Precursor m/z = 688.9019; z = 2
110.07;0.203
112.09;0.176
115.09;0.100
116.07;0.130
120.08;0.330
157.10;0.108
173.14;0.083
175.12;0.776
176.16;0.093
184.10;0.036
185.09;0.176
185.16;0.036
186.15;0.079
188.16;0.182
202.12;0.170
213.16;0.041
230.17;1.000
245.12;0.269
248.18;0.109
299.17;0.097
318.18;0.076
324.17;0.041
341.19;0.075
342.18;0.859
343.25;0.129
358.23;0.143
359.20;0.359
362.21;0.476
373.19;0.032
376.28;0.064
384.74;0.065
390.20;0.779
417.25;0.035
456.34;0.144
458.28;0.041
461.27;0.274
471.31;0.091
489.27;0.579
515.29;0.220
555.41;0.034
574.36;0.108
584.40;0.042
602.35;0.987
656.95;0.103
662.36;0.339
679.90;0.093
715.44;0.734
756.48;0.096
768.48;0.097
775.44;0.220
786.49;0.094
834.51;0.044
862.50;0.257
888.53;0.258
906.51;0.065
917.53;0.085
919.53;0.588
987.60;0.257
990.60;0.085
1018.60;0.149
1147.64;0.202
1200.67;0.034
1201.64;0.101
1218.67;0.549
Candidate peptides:
1) (tmt)-C(cam)VLIFGVPSR (0.99)
PTMs: a TMT 6/10/11-plex tag on the N-terminus and carbamidomethylation on C1
Calculated mass: 1375.7849 Da
Intensity explained: 75%
Bonds covered: 8 of 9
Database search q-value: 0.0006
From protein: Delta-aminolevulinic acid dehydratase (ALAD, P13716)
Neutral mass: 1375.789 Da
Peak assignments:
112.09  imm. R-NH3
120.08  imm. F
157.10  int. GV
175.12  y1
185.09  int. PS
213.16  int. VL
230.17  whole tag
245.12  y2-NH3
318.18  int. IFG
341.19  y3-H2O
342.18  y3-NH3
359.20  y3
362.21  a1
390.20  b1
458.28  y4
461.27  a2
489.27  b2
515.29  y5
574.36  a3
602.35  b3
662.36  y6
679.90  p-H2O++
715.44  b4
775.44  y7
834.51  a5
862.50  b5
888.53  y8
919.53  b6
987.60  y9
990.60  a7
1018.60  b7

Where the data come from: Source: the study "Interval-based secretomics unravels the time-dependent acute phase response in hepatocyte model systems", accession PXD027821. Sample species: Homo sapiens. The sample: material: secretome (cell culture supernatant). Enzyme used for proteolysis: trypsin. Tandem mass spectra were obtained on Q Exactive.